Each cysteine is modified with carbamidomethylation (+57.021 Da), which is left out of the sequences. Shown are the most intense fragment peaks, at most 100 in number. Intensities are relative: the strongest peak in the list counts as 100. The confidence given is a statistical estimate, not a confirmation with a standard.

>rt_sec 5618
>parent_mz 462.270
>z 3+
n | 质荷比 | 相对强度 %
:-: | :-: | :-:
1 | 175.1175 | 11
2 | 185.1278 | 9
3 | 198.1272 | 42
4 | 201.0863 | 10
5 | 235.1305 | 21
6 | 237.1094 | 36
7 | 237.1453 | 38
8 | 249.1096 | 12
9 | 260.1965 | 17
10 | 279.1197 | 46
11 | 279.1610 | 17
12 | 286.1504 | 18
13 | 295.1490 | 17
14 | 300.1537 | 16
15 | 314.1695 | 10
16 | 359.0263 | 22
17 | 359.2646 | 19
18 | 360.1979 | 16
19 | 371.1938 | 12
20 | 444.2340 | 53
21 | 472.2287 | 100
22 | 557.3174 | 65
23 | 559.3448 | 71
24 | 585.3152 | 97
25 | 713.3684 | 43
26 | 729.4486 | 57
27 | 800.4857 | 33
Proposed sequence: REWIAGLAEVIK (very strong)
Theoretical neutral mass: 1383.7874 Da
Cleavages seen: 8 of 11
Termini: one end was not made by the enzyme
Residues the ladder does not order: R1-E2, A8-E9, I11-K12
Annotation: 260.20 y2, 359.26 y3, 559.34 y5, 729.45 y7, 800.49 y8, 286.15 b2, 472.23 b3, 585.32 b4, 713.37 b6, 444.23 a3, 557.32 a4, 185.13 int(IA), 201.09 int(AE), 300.15 int(AEV), 314.17 int(LAE), 371.19 int(GLAE)

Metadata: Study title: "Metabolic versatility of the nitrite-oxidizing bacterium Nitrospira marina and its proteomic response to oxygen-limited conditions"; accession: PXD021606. Sample organism: Nitrospira marina Nb-295. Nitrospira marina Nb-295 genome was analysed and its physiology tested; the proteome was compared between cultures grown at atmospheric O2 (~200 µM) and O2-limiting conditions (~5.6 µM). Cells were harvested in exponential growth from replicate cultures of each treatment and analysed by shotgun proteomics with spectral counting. Experimental condition: strain: Nb-295; material: cells. Peptides were produced with trypsin as the protease. The mass spectrometer used for acquisition was Q Exactive.